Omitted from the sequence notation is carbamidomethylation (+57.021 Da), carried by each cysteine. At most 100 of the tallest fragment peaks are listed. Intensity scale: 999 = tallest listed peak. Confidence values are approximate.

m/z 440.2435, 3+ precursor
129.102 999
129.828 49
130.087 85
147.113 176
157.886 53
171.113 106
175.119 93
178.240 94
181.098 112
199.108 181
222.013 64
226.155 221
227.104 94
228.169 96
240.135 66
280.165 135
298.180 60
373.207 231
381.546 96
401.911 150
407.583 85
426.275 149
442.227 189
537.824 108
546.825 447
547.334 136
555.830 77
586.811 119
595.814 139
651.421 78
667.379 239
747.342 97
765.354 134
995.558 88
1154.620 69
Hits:
  KPTVKPKS[Phospho]PEK	near certain
Modified residues: phosphorylation on S8 | Chemical formula: C56H100N15O19P | Theoretical neutral mass: 1317.7058 Da | Precursor error: +2.2 ppm | From protein: HECT domain E3 ubiquitin protein ligase 4 (Hectd4, E9Q2E4) | Taxon: Mus musculus | Neutral mass: 1317.709 Da
Peak assignments:
- y1, 147.113
- y3, 373.207
- y6, 765.354
- y10++, 595.814
- b2, 226.155
- b4, 426.275
- b6, 651.421
- b10++, 586.811
- y1-H2O, 129.102
- y1-NH3, 130.087
- y4-H3PO4, 442.227
- y6-H3PO4, 667.379
- y6-H2O, 747.342
- y10-H3PO4++, 546.825
- b10-H3PO4++, 537.824
- precursor-H3PO4+++, 407.583
- int(PT-CO), 171.113
- int(PT-H2O), 181.098
- int(PT), 199.108
- int(PE), 227.104
- int(VK), 228.169

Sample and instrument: The sample originates from Mus musculus. Conditions of this sample: strain: C57; material: sensorimotor cortex homogenate; treatment: monomeric alpha-synuclein (control); time: 3 months post-injection; extract: phosphopeptide enrichment (PolyMAC). Digestion protease: trypsin. Run on Orbitrap Fusion Lumos, fragmented with HCD.